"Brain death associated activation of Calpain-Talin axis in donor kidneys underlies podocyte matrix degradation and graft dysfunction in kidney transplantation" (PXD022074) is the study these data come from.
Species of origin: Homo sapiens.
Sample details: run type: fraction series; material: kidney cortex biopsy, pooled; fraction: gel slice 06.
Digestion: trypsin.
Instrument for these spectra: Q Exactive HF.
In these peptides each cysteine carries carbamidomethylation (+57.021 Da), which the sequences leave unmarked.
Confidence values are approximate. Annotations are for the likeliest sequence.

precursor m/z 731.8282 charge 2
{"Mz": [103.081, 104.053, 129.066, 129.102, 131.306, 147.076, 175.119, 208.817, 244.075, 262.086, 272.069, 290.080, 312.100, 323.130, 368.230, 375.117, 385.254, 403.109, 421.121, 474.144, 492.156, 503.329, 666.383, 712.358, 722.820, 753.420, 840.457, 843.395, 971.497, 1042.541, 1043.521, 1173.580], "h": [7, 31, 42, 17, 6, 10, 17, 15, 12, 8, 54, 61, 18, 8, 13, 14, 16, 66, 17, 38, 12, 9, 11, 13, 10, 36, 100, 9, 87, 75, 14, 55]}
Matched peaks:
* 503.329 = y4+
* 666.383 = y5+ +Y
* 753.420 = y6+ +S
* 840.457 = y7+ +S
* 971.497 = y8+ +M
* 1042.541 = y9+ +A
* 1173.580 = y10+ +M
* 290.080 = b2+ +EC
* 421.121 = b3+ +M
* 492.156 = b4+ +A
* 129.102 = y1-H2O+
* 272.069 = b2-H2O+
* 403.109 = b3-H2O+
* 474.144 = b4-H2O+
* 262.086 = a2+
* 722.820 = precursor-H2O++
* 104.053 = immonium M
Peptide: ECMAMSSYSLRK
Probability: 99%
Formula: C59H99N17O20S3
Error: +0.3 ppm
Share of listed intensity explained: 76%
Protein match: Aldehyde oxidase (AOX1, Q06278)
Precursor neutral mass: 1461.642 Da